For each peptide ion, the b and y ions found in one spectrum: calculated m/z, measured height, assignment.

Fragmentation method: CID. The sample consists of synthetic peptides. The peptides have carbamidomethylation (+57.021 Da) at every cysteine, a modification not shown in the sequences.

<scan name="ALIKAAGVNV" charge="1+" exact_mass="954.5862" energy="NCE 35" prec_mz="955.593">
<mz_values>724.4716 838.5145 568.3817 658.3882 497.3446 625.4032 771.4723 426.3075 530.2933 298.2125 459.2562 884.5564 388.2191 331.1976</mz_values>
<intensity_values>999 316 265 201 175 115 75 74 46 24 6 5 2 2</intensity_values>
<label>"b8" "b9" "b6" "y7" "b5" "b7" "y8" "b4" "y6" "b3" "y5" "y9" "y4" "y3"</label>
</scan>

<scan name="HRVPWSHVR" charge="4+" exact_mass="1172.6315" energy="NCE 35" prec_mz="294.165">
<mz_values>274.1874 147.5873 175.1190 391.2088 382.2036 206.1268 346.1982 342.6824 411.2463 261.1416 338.6875 197.1215 498.2783 393.2357 450.7330 249.6428 245.6479 300.8244 440.7430 137.5973 137.7536 255.1381 294.1645 294.1673 226.1274 684.3576 490.2885 500.2672 164.1010 676.3678</mz_values>
<intensity_values>999 238 229 221 211 209 150 141 139 122 116 105 95 83 69 63 57 50 35 29 29 28 22 22 19 11 5 3 3 1</intensity_values>
<label>"y2" "b2²⁺" "y1" "y6²⁺" "b6²⁺" "y3²⁺" "y8³⁺" "y5²⁺" "y3" "y6³⁺" "b5²⁺" "b3²⁺" "y4" "b3" "b7²⁺" "y4²⁺" "b4²⁺" "b7³⁺" "y7²⁺" "y2²⁺" "y3³⁺" "b6³⁺" "y7³⁺" "b2" "b5³⁺" "y5" "b4" "b8²⁺" "b4³⁺" "b5"</label>
</scan>

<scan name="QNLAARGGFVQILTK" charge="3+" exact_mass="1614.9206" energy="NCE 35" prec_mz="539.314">
<mz_values>630.8748 595.3562 687.4168 559.8376 602.3872 701.4556 474.3286 458.2434 744.4383 248.1605 424.7657 351.2314 735.4148 453.2764 243.1088 848.5240 507.7776 356.1928 356.1985 361.2445 962.5670 768.4111 427.2299 301.6972 498.2671 628.3489 654.3682 905.5455 181.1259 1014.5479 915.4796 1118.6681 147.1128</mz_values>
<intensity_values>999 754 645 469 304 261 127 121 96 95 94 83 78 66 66 66 64 56 56 53 41 36 35 29 28 24 20 14 14 4 3 2 1</intensity_values>
<label>"y12²⁺" "y11²⁺" "y13²⁺" "y10²⁺" "y5" "y6" "y4" "b9²⁺" "y14²⁺" "y2" "y7²⁺" "y6²⁺" "b14²⁺" "y8²⁺" "b2" "y7" "b10²⁺" "b3" "b7²⁺" "y3" "y9" "b8" "b4" "y5²⁺" "b5" "b12²⁺" "b6" "y8" "y3²⁺" "b10" "b9" "y10" "y1"</label>
</scan>

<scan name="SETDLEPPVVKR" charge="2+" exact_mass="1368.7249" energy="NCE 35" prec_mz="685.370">
<mz_values>695.4563 824.4988 577.3324 675.2832 937.5829 546.2406 348.2318 433.1565 526.8086 598.3139 598.4035 469.2951 1052.6099 217.0819 402.2823 1153.6576 501.3507 1067.5255 968.4571 318.1296 303.2139 1195.6205 772.3359</mz_values>
<intensity_values>999 254 220 101 79 62 59 50 42 41 41 40 30 30 30 21 18 18 17 16 15 4 3</intensity_values>
<label>"y6" "y7" "y10²⁺" "b6" "y8" "b5" "y6²⁺" "b4" "y9²⁺" "b11²⁺" "y5" "y8²⁺" "y9" "b2" "y3" "y10" "y4" "b10" "b9" "b3" "y2" "b11" "b7"</label>
</scan>

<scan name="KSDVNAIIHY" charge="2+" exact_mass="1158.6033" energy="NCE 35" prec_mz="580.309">
<mz_values>489.7720 841.4778 319.1401 1031.5156 728.3937 432.2242 730.3882 944.4836 829.4567 545.3082 616.3453 615.3097 331.1612 978.5367 430.2296 544.2725 216.1343 364.7005 182.0812 421.2425 415.2320 516.2615 308.1585 308.6763 272.6399</mz_values>
<intensity_values>999 821 381 303 174 118 107 93 91 59 55 46 43 29 27 18 18 17 7 4 3 2 2 2 1</intensity_values>
<label>"b9²⁺" "b8" "y2" "y9" "b7" "y3" "y6" "y8" "y7" "y4" "y5" "b6" "b3" "b9" "b4" "b5" "b2" "b7²⁺" "y1" "b8²⁺" "y7²⁺" "y9²⁺" "b6²⁺" "y5²⁺" "b5²⁺"</label>
</scan>

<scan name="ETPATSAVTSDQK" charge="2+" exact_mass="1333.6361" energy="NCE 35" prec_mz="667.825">
<mz_values>552.7802 578.2780 835.4156 1104.5531 477.2303 677.3464 748.3835 936.4633 390.1983 275.1714 757.3727 858.4203 1060.4794 500.2351 231.0975 587.2672 945.4524 1007.5004 1188.5378 399.1874 1205.6008 468.7353 328.1503 418.2114 504.2538 339.1768</mz_values>
<intensity_values>999 194 143 126 84 79 77 71 37 30 30 23 20 18 12 10 9 9 8 7 4 3 2 2 2 1</intensity_values>
<label>"y11²⁺" "y5" "y8" "y11" "y4" "y6" "y7" "y9" "y3" "y2" "b8" "b9" "b11" "b5" "b2" "b6" "b10" "y10" "b12" "b4" "y12" "y9²⁺" "b3" "y8²⁺" "y10²⁺" "y6²⁺"</label>
</scan>

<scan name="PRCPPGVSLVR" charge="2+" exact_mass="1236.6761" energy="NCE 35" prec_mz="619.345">
<mz_values>824.4988 984.5295 254.1611 1063.5717 414.1918 570.8190 964.5033 482.7553 764.3872 727.4461 426.2133 474.3035 412.7531 851.4193 511.2446 175.1190 387.2714 382.6972 573.3719 274.1874 630.3933 532.2895 665.3188 364.2267 333.1630 608.2973 287.1896 1140.6306 304.6523</mz_values>
<intensity_values>999 546 322 313 223 179 142 130 120 112 94 94 86 80 61 48 46 45 43 42 36 32 26 22 12 11 8 7 6</intensity_values>
<label>"y8" "y9" "b2" "b10" "b3" "y10²⁺" "b9" "b9²⁺" "b7" "y7" "b8²⁺" "y4" "y8²⁺" "b8" "b4" "y1" "y3" "b7²⁺" "y5" "y2" "y6" "b10²⁺" "b6" "y7²⁺" "b6²⁺" "b5" "y5²⁺" "y10" "b5²⁺"</label>
</scan>

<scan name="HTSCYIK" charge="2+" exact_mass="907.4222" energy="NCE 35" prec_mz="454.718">
<mz_values>771.3705 670.3229 762.3239 239.1139 649.2399 423.2602 147.1128 260.1969 486.1765 325.1236 381.6656 583.2908 335.6651 326.1459 243.5919 386.1889 292.1490</mz_values>
<intensity_values>999 953 641 401 356 285 229 105 96 84 79 68 42 34 25 24 13</intensity_values>
<label>"y6" "y5" "b6" "b2" "b5" "y3" "y1" "y2" "b4" "b5²⁺" "b6²⁺" "y4" "y5²⁺" "b3" "b4²⁺" "y6²⁺" "y4²⁺"</label>
</scan>

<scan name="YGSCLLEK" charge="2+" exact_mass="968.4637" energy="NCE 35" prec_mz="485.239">
<mz_values>749.3862 806.4077 221.0921 662.3542 468.1548 276.1554 823.3655 389.2395 502.3235 308.1241 694.3229 375.1967 147.1128 581.2388 403.7075 331.6807</mz_values>
<intensity_values>999 844 406 287 276 155 153 147 110 101 94 87 64 54 20 3</intensity_values>
<label>"y6" "y7" "b2" "y5" "b4" "y2" "b7" "y3" "y4" "b3" "b6" "y6²⁺" "y1" "b5" "y7²⁺" "y5²⁺"</label>
</scan>

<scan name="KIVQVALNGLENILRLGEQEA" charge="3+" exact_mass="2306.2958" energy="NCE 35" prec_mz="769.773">
<mz_values>831.5067 888.0487 916.5594 981.0807 1045.1100 696.9141 646.3043 915.4894 802.4053 533.2202 640.3721 753.4561 1036.6514 752.5029 476.1987 639.4188 568.3817 347.1561 583.3506 1109.6313 923.5673 1165.6940 458.2484 866.5458 1142.6165 518.8293 469.3133 636.3331 1028.5735 1279.7368 341.2547 870.4680 1033.5657 721.3859 571.8118 462.2873 834.9494 1090.1077 1271.6591 778.4073 242.1863 1392.8209 284.6945 219.0975 433.7766 1505.9050 401.7063 320.2130 235.1603 1384.7430 1441.7645 1662.0061 1555.8075</mz_values>
<intensity_values>999 872 780 630 529 447 381 316 270 147 112 95 94 82 70 65 64 61 59 52 47 42 41 31 29 27 27 26 25 23 23 21 21 18 16 16 14 12 11 9 8 7 5 4 3 3 2 2 1 1 1 1 1</intensity_values>
<label>"b15²⁺" "b16²⁺" "b17²⁺" "b18²⁺" "b19²⁺" "b13²⁺" "y6" "y8" "y7" "y5" "b12²⁺" "b14²⁺" "b10" "b7" "y4" "b6" "b5" "y3" "b11²⁺" "b20²⁺" "b9" "b11" "y8²⁺" "b8" "y10" "b10²⁺" "b4" "y11²⁺" "y9" "b12" "b3" "y16²⁺" "y19²⁺" "y13²⁺" "y10²⁺" "b9²⁺" "y15²⁺" "y20²⁺" "y11" "y14²⁺" "b2" "b13" "b5²⁺" "y2" "b8²⁺" "b14" "y7²⁺" "b6²⁺" "b4²⁺" "y12" "y13" "b15" "y14"</label>
</scan>